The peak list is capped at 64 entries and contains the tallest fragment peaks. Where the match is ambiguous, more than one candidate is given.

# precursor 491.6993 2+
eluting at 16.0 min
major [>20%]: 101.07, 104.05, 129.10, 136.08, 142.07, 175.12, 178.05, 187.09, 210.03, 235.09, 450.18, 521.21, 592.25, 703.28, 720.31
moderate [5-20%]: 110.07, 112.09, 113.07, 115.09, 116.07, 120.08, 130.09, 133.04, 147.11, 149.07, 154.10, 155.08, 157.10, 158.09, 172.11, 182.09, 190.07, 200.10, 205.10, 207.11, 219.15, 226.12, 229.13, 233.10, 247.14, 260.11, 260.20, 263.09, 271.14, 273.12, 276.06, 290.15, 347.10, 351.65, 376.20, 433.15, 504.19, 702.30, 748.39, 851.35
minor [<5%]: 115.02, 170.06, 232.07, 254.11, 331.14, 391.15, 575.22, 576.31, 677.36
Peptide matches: {"MMQAAC(cam)DR": "almost certain, 99%"}
Calculated monoisotopic mass: 981.3830 Da | Matched intensity: 57% | Source protein: carnitine O-palmitoyltransferase (whd, Q9V3K9) | Residues: 629-636 | Neutral mass: 981.384 Da
Marked peaks: 175.12: y1, 104.05: immonium M, 592.25: y5, 720.31: y6, 521.21: y4, 235.09: a2, 703.28: y6-NH3, 101.07: immonium Q, 450.18: y3, 133.04: immonium C(cam), 851.35: y7, 433.15: y3-NH3, 158.09: y1-NH3, 290.15: y2, 702.30: y6-H2O, 351.65: y6-H2O^2, 260.11: internal-MQ, 276.06: internal-C(cam)D, 273.12: y2-NH3, 263.09: b2, 112.09: immonium R-NH3, 271.14: internal-QAA, 200.10: internal-QA, 504.19: y4-NH3, 347.10: internal-AC(cam)D, 172.11: internal-QA-CO, 391.15: b3, 575.22: y5-NH3, 331.14: internal-MQA, 232.07: internal-AC(cam)

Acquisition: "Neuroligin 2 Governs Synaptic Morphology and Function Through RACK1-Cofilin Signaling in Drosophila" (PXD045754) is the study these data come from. Biological source: Drosophila melanogaster. Proteins were digested with trypsin. The instrument was Q Exactive, and the fragmentation method was HCD.